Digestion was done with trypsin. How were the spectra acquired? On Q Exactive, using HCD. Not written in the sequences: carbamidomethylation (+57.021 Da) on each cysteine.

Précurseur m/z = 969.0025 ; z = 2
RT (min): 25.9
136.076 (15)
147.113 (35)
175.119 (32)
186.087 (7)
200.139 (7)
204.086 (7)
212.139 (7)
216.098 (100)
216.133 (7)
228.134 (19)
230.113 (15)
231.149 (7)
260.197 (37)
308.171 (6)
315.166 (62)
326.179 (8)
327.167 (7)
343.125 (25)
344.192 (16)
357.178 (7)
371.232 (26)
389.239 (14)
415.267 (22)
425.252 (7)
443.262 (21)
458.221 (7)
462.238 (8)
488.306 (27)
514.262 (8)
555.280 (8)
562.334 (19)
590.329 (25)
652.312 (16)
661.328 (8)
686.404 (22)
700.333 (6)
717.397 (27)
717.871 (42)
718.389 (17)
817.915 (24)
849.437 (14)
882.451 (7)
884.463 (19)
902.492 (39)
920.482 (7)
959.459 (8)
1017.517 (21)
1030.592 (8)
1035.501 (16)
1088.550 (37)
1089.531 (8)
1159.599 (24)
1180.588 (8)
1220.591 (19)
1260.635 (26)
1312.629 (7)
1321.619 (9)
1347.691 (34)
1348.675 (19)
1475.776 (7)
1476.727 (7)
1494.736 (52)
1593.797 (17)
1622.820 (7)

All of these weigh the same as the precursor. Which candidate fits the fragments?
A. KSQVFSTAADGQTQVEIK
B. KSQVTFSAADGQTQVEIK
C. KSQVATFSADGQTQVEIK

KSQVFSTAADGQTQVEIK, choice A. Counting the matched b and y ions gives 22 for A, 19 for B and 18 for C.

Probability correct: 0.99
Explained peaks: {"y(1)+": 147.11, "y(2)+": 260.20, "y(3)+": 389.24, "y(4)+": 488.31, "y(8)+": 902.49, "y(9)+": 1017.52, "y(10)+": 1088.55, "y(11)+": 1159.60, "y(12)+": 1260.64, "y(13)+": 1347.69, "y(14)+": 1494.74, "y(15)+": 1593.80, "b(2)+": 216.13, "b(3)+": 344.19, "b(4)+": 443.26, "b(5)+": 590.33, "b(8)+": 849.44, "b(9)+": 920.48, "b(10)+": 1035.50, "b(12)+": 1220.59, "b(13)+": 1321.62, "b(13)++": 661.33, "y(3)-H2O+": 371.23, "y(14)-H2O+": 1476.73, "b(3)-H2O+": 326.18, "b(3)-NH3+": 327.17, "b(4)-H2O+": 425.25, "b(13)-H2O++": 652.31, "a(4)+": 415.27, "a(5)+": 562.33, "int GQ": 186.09, "int QV-CO": 200.14, "int SQ": 216.10, "int QV": 228.13, "int QT": 230.11, "int SQV": 315.17, "int QVE": 357.18, "int TQVE": 458.22}